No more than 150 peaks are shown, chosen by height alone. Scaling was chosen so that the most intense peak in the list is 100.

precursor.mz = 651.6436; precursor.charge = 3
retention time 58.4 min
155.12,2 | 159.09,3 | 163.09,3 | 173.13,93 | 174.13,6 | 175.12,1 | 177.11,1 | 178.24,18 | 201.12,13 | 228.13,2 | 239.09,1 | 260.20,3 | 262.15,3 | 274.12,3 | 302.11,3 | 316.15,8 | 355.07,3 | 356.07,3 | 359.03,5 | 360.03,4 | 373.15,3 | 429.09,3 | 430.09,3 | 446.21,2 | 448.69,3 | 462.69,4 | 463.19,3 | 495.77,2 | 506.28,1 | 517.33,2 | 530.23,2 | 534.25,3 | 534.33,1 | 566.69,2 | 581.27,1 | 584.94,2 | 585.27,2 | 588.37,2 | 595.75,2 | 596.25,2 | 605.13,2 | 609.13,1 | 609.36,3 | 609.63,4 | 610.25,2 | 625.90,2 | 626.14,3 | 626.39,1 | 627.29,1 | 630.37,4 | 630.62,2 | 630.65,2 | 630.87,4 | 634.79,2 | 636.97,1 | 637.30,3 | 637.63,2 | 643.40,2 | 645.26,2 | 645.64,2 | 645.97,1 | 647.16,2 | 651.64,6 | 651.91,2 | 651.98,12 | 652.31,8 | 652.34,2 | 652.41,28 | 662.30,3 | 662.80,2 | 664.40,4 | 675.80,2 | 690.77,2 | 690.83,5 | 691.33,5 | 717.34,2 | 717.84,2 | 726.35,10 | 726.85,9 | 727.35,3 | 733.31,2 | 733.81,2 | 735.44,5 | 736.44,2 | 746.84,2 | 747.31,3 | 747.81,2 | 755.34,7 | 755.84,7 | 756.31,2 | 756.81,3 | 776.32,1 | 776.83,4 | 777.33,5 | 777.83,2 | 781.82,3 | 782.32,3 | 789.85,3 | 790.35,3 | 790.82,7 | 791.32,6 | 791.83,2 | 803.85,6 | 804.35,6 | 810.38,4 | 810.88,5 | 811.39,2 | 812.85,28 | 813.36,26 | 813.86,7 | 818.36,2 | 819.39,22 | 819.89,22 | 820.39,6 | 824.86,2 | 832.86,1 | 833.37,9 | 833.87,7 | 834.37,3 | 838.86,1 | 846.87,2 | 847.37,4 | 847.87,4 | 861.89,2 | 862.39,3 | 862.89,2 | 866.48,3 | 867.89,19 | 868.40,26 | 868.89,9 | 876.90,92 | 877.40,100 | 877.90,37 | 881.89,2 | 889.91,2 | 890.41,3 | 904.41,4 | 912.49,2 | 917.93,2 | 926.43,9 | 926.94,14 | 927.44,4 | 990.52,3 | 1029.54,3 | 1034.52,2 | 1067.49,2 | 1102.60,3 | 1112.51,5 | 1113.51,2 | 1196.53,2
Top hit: TVDWALAEYMAFGSLLK + a calcium ion in place of two protons (+37.947 Da) (site open) - 0.90
Annotation: 159.09 -> Imm-W | 173.13 -> a(2) | 174.13 -> a(2)+i | 201.12 -> b(2) | 260.20 -> y(2) | 274.12 -> internal-DW-CO | 302.11 -> internal-DW | 316.15 -> b(3) | 373.15 -> internal-DWA | 517.33 -> y(5) | 584.94 -> y(15)³⁺ | 585.27 -> y(15)³⁺+i | 645.64 -> precursor-H2O³⁺ | 645.97 -> precursor-H2O³⁺+i | 651.64 -> precursor³⁺ | 651.98 -> precursor³⁺+i | 652.31 -> precursor³⁺+2i | 664.40 -> y(6) | 690.83 -> y(12)²⁺ | 691.33 -> y(12)²⁺+i | 717.34 -> y(13)-H2O²⁺ | 717.84 -> y(13)-H2O²⁺+i | 726.35 -> y(13)²⁺ | 726.85 -> y(13)²⁺+i | 727.35 -> y(13)²⁺+2i | 735.44 -> y(7) | 736.44 -> y(7)+i | 810.38 -> y(14)-H2O²⁺ | 810.88 -> y(14)-H2O²⁺+i | 811.39 -> y(14)-H2O²⁺+2i | 819.39 -> y(14)²⁺ | 819.89 -> y(14)²⁺+i | 820.39 -> y(14)²⁺+2i | 866.48 -> y(8) | 867.89 -> y(15)-H2O²⁺ | 868.40 -> y(15)-NH3²⁺ | 868.89 -> y(15)-NH3²⁺+i | 876.90 -> y(15)²⁺ | 877.40 -> y(15)²⁺+i | 877.90 -> y(15)²⁺+2i | 926.43 -> y(16)²⁺ | 926.94 -> y(16)²⁺+i | 927.44 -> y(16)²⁺+2i | 1029.54 -> y(9) | 1196.53 -> y(10)

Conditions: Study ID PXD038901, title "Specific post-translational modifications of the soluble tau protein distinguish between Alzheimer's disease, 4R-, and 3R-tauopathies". Sample species: Homo sapiens. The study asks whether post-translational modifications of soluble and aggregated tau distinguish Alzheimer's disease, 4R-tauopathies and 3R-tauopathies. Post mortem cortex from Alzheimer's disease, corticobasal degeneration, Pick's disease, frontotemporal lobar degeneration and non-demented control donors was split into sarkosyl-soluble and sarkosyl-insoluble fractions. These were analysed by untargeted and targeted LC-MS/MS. Digestion of the proteins employed trypsin. Acquired on Orbitrap Fusion Lumos with HCD.